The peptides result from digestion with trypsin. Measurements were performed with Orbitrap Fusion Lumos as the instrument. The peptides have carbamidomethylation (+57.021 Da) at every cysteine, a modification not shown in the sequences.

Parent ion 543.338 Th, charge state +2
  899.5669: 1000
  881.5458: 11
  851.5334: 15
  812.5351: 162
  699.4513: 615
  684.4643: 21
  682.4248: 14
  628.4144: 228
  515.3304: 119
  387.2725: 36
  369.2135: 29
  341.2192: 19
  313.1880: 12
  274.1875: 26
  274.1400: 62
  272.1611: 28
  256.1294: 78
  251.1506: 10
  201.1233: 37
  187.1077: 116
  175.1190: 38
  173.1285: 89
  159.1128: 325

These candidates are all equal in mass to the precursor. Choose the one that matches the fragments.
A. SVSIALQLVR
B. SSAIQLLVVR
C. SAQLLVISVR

A. How many b and y ions does each candidate match? 10 for A, 2 for B and 2 for C.

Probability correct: 0.99
Fragment assignments: 159.1128 is a2, 173.1285 is internal-SI-CO, 175.1190 is y1, 187.1077 is b2, 201.1233 is internal-SI, 256.1294 is b3-H2O, 272.1611 is internal-SIA, 274.1400 is b3, 274.1875 is y2, 313.1880 is internal-ALQ, 341.2192 is internal-QLV, 369.2135 is b4-H2O, 387.2725 is y3, 515.3304 is y4, 628.4144 is y5, 682.4248 is y6-NH3, 699.4513 is y6, 812.5351 is y7, 899.5669 is y8